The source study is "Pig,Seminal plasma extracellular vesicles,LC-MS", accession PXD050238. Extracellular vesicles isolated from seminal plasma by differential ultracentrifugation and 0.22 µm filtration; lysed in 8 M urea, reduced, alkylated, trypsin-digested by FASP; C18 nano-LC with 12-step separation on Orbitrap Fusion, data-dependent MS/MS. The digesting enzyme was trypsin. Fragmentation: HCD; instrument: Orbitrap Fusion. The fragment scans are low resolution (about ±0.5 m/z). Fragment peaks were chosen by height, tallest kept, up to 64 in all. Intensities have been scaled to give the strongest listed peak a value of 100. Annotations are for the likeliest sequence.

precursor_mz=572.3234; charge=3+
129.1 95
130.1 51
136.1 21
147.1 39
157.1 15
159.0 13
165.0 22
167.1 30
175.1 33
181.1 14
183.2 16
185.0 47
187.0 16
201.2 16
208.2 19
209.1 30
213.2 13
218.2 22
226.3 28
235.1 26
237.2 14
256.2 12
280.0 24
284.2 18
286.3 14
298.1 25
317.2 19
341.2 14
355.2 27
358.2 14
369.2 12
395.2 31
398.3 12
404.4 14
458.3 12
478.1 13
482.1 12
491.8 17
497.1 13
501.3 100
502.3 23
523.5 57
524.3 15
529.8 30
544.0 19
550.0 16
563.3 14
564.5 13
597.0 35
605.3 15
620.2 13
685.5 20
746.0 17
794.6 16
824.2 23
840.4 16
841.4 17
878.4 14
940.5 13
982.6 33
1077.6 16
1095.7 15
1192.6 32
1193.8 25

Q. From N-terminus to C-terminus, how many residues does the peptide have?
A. Length: 17 residues.

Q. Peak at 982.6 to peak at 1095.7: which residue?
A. For a gap of 113.1, the match is leucine or isoleucine (L/I), with residue mass 113.1.

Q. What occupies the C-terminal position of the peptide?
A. Lysine (K)

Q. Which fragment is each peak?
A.
  147.1 y1 +K
  218.2 y2 +A
  317.2 y3 +V
  404.4 y4 +S
  501.3 y5 +P
  355.2 y7^2 +AH
  982.6 y10 +SAD
  491.8 y10^2
  1095.7 y11 +L
  1192.6 y12 +P
  597.0 y12^2
  529.8 y16^3
  226.3 b2 +KP
  523.5 b5 +PSL
  1077.6 b11
  129.1 y1-H2O
  201.2 y2-NH3
  208.2 b2-H2O
  209.1 b2-NH3
  502.3 y5 M+1
  524.3 b5 M+1
  1193.8 y12 M+1

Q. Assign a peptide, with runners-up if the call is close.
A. KPPSLPLSADAHPSVAK
Confidence in the match: 0.99

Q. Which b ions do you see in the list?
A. b2, b5 and b11.

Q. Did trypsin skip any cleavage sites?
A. Missed cleavages: none.